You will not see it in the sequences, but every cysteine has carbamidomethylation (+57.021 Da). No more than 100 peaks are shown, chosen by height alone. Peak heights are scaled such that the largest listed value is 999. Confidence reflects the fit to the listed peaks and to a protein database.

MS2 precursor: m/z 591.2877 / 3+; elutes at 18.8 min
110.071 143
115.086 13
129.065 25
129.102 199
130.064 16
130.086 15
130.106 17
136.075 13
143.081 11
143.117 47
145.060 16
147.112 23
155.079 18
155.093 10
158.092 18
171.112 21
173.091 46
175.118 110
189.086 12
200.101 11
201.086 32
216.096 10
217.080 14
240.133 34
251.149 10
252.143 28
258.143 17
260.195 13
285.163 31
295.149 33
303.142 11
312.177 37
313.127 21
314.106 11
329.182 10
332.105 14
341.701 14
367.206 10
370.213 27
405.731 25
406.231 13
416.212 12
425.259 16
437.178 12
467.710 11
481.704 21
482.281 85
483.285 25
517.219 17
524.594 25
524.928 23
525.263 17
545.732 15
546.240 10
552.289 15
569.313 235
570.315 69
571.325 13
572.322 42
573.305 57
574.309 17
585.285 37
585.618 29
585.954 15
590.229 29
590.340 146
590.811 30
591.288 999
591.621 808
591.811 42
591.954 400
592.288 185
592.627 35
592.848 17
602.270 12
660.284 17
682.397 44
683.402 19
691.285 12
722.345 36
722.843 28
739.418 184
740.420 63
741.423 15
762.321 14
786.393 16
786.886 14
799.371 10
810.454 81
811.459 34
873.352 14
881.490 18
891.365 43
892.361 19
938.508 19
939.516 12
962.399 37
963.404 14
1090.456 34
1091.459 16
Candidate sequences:
1. AEKSEDSSGAAGLSGLHR: very strong, 99%
Elemental formula: C71H118N24O29 | Theoretical neutral mass: 1770.8497 Da | Mass error: -4.7 ppm | Matched intensity: 84% | Protein match: Protein polybromo-1 (PBRM1, Q86U86) | Species: Homo sapiens | Stretches of unproven order: A1-E2, E5-D6
Fragment assignments:
  110.071 H immonium
  115.086 internal AA-CO
  129.065 internal GA
  143.081 internal AA
  143.117 internal GL-CO
  145.060 internal SG
  158.092 y1-NH3
  171.112 internal GL
  173.091 a2
  175.118 y1
  189.086 internal SE-CO
  200.101 internal GAA
  201.086 b2
  216.096 internal SGA
  217.080 internal SE
  240.133 internal EK-H2O
  251.149 internal LH
  258.143 internal EK
  285.163 y5²⁺
  295.149 y2-NH3
  312.177 y2
  329.182 b3
  332.105 internal SED
  341.701 y6²⁺
  370.213 y7²⁺
  405.731 y8²⁺
  406.231 y8²⁺ isotope
  416.212 b4
  425.259 y3
  437.178 b9-H2O²⁺
  481.704 b10²⁺
  482.281 y4
  483.285 y4 isotope
  517.219 b11²⁺
  524.594 y16³⁺
  524.928 y16³⁺ isotope
  525.263 y16³⁺ 2nd isotope
  545.732 b12²⁺
  552.289 y5-NH3
  569.313 y5
  570.315 y5 isotope
  585.285 precursor-H2O³⁺
  585.618 precursor-H2O³⁺ isotope
  585.954 precursor-H2O³⁺ 2nd isotope
  591.288 precursor³⁺
  591.621 precursor³⁺ isotope
  591.954 precursor³⁺ 2nd isotope
  592.288 precursor³⁺ 3rd isotope
  602.270 b13²⁺
  660.284 b6
  682.397 y6
  683.402 y6 isotope
  722.345 y15²⁺
  722.843 y15²⁺ isotope
  739.418 y7
  740.420 y7 isotope
  741.423 y7 2nd isotope
  786.393 y16²⁺
  799.371 b17²⁺
  810.454 y8
  811.459 y8 isotope
  873.352 b9-H2O
  881.490 y9
  891.365 b9
  892.361 b9 isotope
  938.508 y10
  939.516 y10 isotope
  962.399 b10
  963.404 b10 isotope
  1090.456 b12
  1091.459 b12 isotope

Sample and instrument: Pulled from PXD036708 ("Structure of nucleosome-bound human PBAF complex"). Sample: Homo sapiens. Structural study of the recombinant 13-subunit human PBAF chromatin remodeling complex bound to an in vitro acetylated nucleosome in the ADP-BeF3 state. Cross-linking mass spectrometry of the PBAF-nucleosome complex supported cryo-EM model building; the three runs are repeat injections of one cross-linked sample. Sample details: strain: Expi293F; material: purified recombinant PBAF complex bound to acetylated nucleosome; treatment: DSS cross-linking with ADP-BeF3. For digestion, trypsin was used. The mass spectrometer used was Q Exactive, with HCD as the fragmentation method.